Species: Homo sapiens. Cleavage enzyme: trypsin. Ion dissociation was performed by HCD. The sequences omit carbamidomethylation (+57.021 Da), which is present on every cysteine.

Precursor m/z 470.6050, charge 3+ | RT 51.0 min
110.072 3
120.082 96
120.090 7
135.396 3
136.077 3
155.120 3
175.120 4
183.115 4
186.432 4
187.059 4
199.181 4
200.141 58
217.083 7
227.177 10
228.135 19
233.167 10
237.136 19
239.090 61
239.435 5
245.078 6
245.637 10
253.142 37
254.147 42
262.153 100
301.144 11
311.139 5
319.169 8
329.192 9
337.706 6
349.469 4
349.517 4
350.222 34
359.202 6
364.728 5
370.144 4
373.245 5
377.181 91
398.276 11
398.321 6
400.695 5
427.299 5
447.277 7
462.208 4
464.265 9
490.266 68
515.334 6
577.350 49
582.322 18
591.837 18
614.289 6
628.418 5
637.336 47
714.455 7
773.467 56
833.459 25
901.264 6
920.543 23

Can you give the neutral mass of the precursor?
The neutral mass is 1408.793 Da, from (m/z − 1.00728) × 3.

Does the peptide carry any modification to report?
Yes. To report: deamidation on N10.

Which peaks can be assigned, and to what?
y1 (175.120) | y2 (262.153) | y3 (377.181) | y4 (490.266) | y4++ (245.637) | y5 (637.336) | y5++ (319.169) | y7 (833.459) | y10++ (591.837) | b2 (228.135) | b4 (464.265) | b5 (577.350) | b6++ (337.706) | b7 (773.467) | b8 (920.543) | b6-NH3++ (329.192) | a2 (200.141) | VH internal (237.136) | IVH internal (350.222) | VHLP internal (447.277) | imm H (110.072) | imm F (120.082)

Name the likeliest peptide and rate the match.
NIVHLPVFLN(+0.98)SR [0.99]

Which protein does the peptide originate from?
Kinase D-interacting substrate of 220 kDa (KIDINS220, Q9ULH0), residues 836 to 847.

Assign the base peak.
The annotation at m/z 262.153 is y2, which stands for the last 2 residues (SR), charge 1+.

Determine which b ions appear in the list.
b2, b4, b5, b6, b7 and b8.

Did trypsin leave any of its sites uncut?
No missed sites.